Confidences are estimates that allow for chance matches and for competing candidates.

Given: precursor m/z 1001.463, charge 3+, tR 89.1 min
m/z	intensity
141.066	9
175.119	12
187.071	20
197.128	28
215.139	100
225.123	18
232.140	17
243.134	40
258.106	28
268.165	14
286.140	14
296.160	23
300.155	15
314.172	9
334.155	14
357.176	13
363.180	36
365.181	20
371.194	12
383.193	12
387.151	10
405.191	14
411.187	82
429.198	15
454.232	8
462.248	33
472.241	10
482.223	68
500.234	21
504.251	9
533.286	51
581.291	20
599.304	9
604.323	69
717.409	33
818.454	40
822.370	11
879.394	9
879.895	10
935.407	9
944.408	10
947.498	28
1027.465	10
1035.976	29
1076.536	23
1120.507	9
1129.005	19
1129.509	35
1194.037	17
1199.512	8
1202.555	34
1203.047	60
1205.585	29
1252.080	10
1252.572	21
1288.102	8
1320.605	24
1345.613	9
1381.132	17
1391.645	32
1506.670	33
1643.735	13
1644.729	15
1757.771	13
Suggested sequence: ELADAVFWALENHDADEEETLAAVMGR (prob. 99%)
Mods: none | Calculated monoisotopic mass: 3001.3764 Da | Share of listed intensity explained: 89% | Cleavages seen: 23 of 26 | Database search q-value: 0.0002 | Residues whose order the peaks leave open: E1-L2, A9-E11
Marked peaks: [(175.12, "y1 +R"), (232.14, "y2 +G"), (363.18, "y3 +M"), (462.25, "y4 +V"), (533.29, "y5 +A"), (604.32, "y6 +A"), (717.41, "y7 +L"), (818.45, "y8 +T"), (947.50, "y9 +E"), (1076.54, "y10 +E"), (1205.59, "y11 +E"), (1320.61, "y12 +D"), (1391.65, "y13 +A"), (1506.67, "y14 +D"), (1643.74, "y15 +H"), (822.37, "y15++"), (1757.77, "y16 +N"), (879.39, "y16++"), (1035.98, "y19++ +ALE"), (1129.01, "y20++ +W"), (1202.56, "y21++ +F"), (1252.08, "y22++ +V"), (243.13, "b2 +EL"), (314.17, "b3 +A"), (429.20, "b4 +D"), (500.23, "b5 +A"), (599.30, "b6 +V"), (935.41, "y17-NH3++"), (1027.47, "y19-NH3++"), (1120.51, "y20-NH3++"), (1194.04, "y21-NH3++"), (225.12, "b2-H2O"), (296.16, "b3-H2O"), (411.19, "b4-H2O"), (482.22, "b5-H2O"), (581.29, "b6-H2O"), (215.14, "a2"), (472.24, "a5"), (187.07, "int AD"), (258.11, "int ADA"), (286.14, "int DAV"), (300.16, "int LAD"), (334.16, "int FW"), (357.18, "int LEN"), (371.19, "int LADA"), (405.19, "int FWA"), (879.90, "y16++ M+1"), (1129.51, "y20++ M+1"), (1203.05, "y21++ M+1"), (1252.57, "y22++ M+1"), (1644.73, "y15 M+1")]

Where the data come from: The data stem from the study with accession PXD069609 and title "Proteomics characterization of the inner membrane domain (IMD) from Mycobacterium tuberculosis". Sample from Mycobacterium tuberculosis TBR27. Membrane fractions pelleted, SDS-PAGE short run, in-gel trypsin digestion; nanoLC on C18 column, 150 min gradient, Q Exactive DDA, HCD. Sample conditions: material: inner membrane domain fraction; medium: Middlebrook 7H9 with OADC. The digesting enzyme was trypsin. Analysis was carried out on Q Exactive.